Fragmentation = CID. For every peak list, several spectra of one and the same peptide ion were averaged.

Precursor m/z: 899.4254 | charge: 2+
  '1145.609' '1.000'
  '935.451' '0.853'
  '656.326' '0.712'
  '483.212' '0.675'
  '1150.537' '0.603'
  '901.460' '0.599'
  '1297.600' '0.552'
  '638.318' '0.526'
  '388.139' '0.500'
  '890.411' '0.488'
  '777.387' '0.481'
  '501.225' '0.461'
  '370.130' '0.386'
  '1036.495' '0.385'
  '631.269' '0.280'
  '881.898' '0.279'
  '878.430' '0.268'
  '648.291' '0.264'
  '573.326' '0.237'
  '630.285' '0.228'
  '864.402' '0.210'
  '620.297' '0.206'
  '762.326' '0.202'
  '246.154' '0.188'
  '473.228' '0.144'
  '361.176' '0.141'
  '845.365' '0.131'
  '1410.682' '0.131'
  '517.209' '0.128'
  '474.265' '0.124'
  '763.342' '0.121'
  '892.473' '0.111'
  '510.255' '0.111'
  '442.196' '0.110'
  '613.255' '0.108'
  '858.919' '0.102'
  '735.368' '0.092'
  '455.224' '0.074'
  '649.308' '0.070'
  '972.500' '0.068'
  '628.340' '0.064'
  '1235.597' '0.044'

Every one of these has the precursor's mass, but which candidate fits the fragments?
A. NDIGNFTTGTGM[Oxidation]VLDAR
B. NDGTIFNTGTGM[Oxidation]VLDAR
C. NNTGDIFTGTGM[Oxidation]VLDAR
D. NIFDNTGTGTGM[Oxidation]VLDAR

Final answer: B, NDGTIFNTGTGM[Oxidation]VLDAR.

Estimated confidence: 0.99
Peak labels: 246.154 is y2, 361.176 is y3, 370.130 is b4-H2O, 388.139 is b4, 473.228 is a5, 474.265 is y4, 483.212 is b5-H2O, 501.225 is b5, 573.326 is y5, 620.297 is a6, 630.285 is b6-H2O, 631.269 is b6-NH3, 648.291 is b6, 649.308 is y12^2+, 762.326 is b7, 763.342 is b7 iso1, 777.387 is y7, 845.365 is b8-H2O, 878.430 is y8, 890.411 is precursor-H2O^2+, 935.451 is y9, 972.500 is y10-CH4SO, 1036.495 is y10, 1150.537 is y11, 1297.600 is y12, 1410.682 is y13